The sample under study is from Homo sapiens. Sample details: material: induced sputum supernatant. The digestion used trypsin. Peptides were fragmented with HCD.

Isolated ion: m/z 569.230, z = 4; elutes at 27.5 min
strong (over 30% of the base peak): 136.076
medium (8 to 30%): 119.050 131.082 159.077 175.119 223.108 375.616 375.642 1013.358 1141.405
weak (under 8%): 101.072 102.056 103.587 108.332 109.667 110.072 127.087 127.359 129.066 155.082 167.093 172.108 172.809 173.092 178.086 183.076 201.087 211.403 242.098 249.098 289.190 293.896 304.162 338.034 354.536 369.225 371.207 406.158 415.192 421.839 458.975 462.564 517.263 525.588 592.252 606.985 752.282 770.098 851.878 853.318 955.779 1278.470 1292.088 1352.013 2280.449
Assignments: 175.12 is y1; 304.16 is y2; 592.25 is y4; 752.28 is y5; 853.32 is y6; 1013.36 is y7; 1141.41 is y8; 1278.47 is y9; 415.19 is y3-NH3; 223.11 is a2; 131.08 is int SA-CO; 159.08 is int SA; 173.09 is int AE-CO; 183.08 is int AE-H2O; 201.09 is int AE; 101.07 is Q immonium; 102.06 is E immonium; 110.07 is H immonium; 136.08 is Y immonium
Leading candidate: YSAEAQAM[Oxidation]QHQC[Carbamidomethyl]TC[Carbamidomethyl]C[Carbamidomethyl]QER
Conf.: probable
Next best: -
Molecular formula: C87H136N30O34S4; Monoisotopic mass: 2272.8718 Da; Explained intensity: 59%